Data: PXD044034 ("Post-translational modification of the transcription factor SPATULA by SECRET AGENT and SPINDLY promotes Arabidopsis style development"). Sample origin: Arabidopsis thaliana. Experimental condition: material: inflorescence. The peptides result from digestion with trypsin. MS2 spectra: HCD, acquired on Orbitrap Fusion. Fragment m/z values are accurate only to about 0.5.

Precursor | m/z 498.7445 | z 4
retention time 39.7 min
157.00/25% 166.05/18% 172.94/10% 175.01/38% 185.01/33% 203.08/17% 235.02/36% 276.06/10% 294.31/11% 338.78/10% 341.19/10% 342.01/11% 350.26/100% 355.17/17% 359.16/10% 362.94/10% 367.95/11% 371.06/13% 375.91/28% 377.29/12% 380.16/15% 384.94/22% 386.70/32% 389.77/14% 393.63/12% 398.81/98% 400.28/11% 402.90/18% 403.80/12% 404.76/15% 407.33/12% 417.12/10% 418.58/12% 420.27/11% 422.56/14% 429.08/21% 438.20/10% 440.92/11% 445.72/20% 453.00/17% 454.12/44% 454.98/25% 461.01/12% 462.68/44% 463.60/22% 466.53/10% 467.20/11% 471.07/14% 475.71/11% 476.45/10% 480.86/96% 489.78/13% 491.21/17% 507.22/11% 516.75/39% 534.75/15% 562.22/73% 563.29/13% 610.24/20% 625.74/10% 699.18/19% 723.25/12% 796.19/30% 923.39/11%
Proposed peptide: TTASLIGVHGSGDPHADNSR [very strong]
Mods: none
Calculated monoisotopic mass: 1990.9457 Da
Mass error: +1.6 ppm
Intensity explained: 36%
Backbone bonds with an ion: 8 of 19
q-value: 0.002
Specificity: one end was not made by the enzyme
Order not shown by the fragments: A3-H9, G10-D13, N18-S19
Ion assignments:
157.00/25%(y_1-H2O) 166.05/18%(?) 172.94/10%(?) 175.01/38%(y_1) 185.01/33%(b_2-H2O) 203.08/17%(b_2) 235.02/36%(?) 276.06/10%(?) 294.31/11%(?) 338.78/10%(?) 341.19/10%(?) 342.01/11%(?) 350.26/100%(y_6^2) 355.17/17%(?) 359.16/10%(?) 362.94/10%(?) 367.95/11%(?) 371.06/13%(?) 375.91/28%(y_3) 377.29/12%(?) 380.16/15%(?) 384.94/22%(?) 386.70/32%(?) 389.77/14%(?) 393.63/12%(?) 398.81/98%(y_7^2) 400.28/11%(?) 402.90/18%(?) 403.80/12%(?) 404.76/15%(?) 407.33/12%(?) 417.12/10%(?) 418.58/12%(?) 420.27/11%(?) 422.56/14%(?) 429.08/21%(?) 438.20/10%(?) 440.92/11%(b_9^2) 445.72/20%(?) 453.00/17%(?) 454.12/44%(?) 454.98/25%(?) 461.01/12%(?) 462.68/44%(?) 463.60/22%(?) 466.53/10%(?) 467.20/11%(?) 471.07/14%(?) 475.71/11%(?) 476.45/10%(?) 480.86/96%(?) 489.78/13%(?) 491.21/17%(y_4) 507.22/11%(?) 516.75/39%(?) 534.75/15%(?) 562.22/73%(y_5) 563.29/13%(y_5+i) 610.24/20%(?) 625.74/10%(?) 699.18/19%(y_6) 723.25/12%(?) 796.19/30%(y_7) 923.39/11%(?)